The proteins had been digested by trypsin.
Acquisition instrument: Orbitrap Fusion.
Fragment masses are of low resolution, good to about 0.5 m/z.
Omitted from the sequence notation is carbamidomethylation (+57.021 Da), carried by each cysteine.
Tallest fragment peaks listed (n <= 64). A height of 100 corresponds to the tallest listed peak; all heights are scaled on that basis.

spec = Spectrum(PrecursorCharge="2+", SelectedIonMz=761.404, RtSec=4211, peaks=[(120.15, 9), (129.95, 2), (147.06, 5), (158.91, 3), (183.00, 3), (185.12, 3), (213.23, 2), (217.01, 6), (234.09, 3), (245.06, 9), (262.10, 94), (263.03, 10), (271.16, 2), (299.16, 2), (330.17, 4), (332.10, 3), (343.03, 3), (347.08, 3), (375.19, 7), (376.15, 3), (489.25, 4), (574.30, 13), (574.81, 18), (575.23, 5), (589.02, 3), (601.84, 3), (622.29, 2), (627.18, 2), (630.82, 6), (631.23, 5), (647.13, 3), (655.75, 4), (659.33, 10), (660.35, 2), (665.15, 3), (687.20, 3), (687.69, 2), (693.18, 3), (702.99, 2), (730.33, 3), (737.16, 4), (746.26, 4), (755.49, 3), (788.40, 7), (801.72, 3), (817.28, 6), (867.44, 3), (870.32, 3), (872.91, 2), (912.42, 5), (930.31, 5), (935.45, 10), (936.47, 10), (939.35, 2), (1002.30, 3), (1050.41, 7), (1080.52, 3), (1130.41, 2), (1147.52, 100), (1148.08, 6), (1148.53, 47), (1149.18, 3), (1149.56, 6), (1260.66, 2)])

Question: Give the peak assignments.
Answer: 147.06 y1 +K, 489.25 y5, 659.33 y7 +GL, 330.17 y7++, 788.40 y8 +E, 935.45 y9 +F, 1050.41 y10 +D, 1147.52 y11 +P, 574.30 y11++, 1260.66 y12 +I, 630.82 y12++, 262.10 b2 +FN, 375.19 b3 +I, 129.95 y1-NH3, 245.06 b2-NH3, 234.09 a2, 347.08 a3, 660.35 y7 13C

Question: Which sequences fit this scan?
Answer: FNIPDFEGLSALAK (0.99)

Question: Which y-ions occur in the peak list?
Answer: y1, y5, y7, y8, y9, y10, y11 and y12.

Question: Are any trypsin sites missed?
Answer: None present.

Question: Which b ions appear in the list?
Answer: b2 and b3.

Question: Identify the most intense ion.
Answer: m/z 1147.52: y11, the last 11 residues (PDFEGLSALAK), charge 1+.